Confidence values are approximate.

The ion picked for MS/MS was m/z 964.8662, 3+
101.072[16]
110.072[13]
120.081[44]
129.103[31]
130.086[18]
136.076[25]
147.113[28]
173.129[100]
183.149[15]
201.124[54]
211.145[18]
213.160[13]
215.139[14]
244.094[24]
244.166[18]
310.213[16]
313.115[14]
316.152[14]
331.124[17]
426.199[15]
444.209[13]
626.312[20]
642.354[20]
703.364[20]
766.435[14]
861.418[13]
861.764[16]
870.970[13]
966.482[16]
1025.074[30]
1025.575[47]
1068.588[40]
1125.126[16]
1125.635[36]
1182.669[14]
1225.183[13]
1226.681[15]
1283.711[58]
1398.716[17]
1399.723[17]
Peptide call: TVN[Deamidated]QSLLSPLVLEVDPNIQAVRTQEK - high
Modified residues: deamidation on N3
Molecular formula: C126H214N34O43
Protein's organism: Homo sapiens
Fragment annotation: 147.113: y1; 1283.711: y11; 642.354: y11++; 1398.716: y12; 1025.074: y18++; 1068.588: y19++; 1125.126: y20++; 1225.183: y22++; 201.124: b2; 316.152: b3; 444.209: b4; 129.103: y1-H2O; 130.086: y1-NH3; 426.199: b4-H2O; 626.312: b6-H2O; 173.129: a2; 183.149: int. PL-CO; 211.145: int. PL; 213.160: int. LV; 244.094: int. N[Deamidated]Q; 310.213: int. PLV; 313.115: int. N[Deamidated]QS-H2O; 331.124: int. N[Deamidated]QS; 101.072: immonium Q; 1025.575: y18++ 13C; 1125.635: y20++ 13C; 1399.723: y12 13C

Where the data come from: The sample was taken from Homo sapiens. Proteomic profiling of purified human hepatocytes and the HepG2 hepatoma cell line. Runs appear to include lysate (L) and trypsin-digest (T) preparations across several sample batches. Conditions of this sample: method: Q Exactive, LC-MS/MS. MS2 fragmentation method: HCD.